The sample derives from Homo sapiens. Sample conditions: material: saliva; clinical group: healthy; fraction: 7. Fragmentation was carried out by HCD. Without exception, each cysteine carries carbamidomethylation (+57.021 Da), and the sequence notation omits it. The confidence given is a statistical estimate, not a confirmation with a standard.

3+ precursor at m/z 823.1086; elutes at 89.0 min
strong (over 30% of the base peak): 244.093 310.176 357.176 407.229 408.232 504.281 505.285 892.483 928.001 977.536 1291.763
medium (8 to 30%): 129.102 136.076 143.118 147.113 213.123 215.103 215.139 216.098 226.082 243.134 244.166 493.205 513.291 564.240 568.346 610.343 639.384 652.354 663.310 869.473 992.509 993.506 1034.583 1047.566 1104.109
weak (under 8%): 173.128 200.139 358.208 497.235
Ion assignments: 129.102 y1-H2O | 147.113 y1 | 215.139 internal LT | 216.098 a2 | 226.082 b2-H2O | 243.134 internal EL | 244.093 b2 | 244.166 y2 | 357.176 b3 | 358.208 y3 | 493.205 internal PEEH | 497.235 b4-NH3 | 568.346 y5 | 639.384 y6 | 869.473 y8 | 892.483 y16²⁺ | 928.001 y17²⁺ | 977.536 y18²⁺ | 1047.566 y19-NH3²⁺ | 1104.109 y20-NH3²⁺ | 1291.763 y12
Candidate sequences:
#1 NELR[+0.9840]VAPEEHPVLLTEAPLNPK [0.99]
Formula: C110H179N29O35
Calculated monoisotopic mass: 2466.3118 Da
Mass error: -3.2 ppm
Measured neutral mass: 2466.304 Da
Order not fixed by the main ion series: N1-E2, P7-H10, P11-L14, T15-E16, P18-L19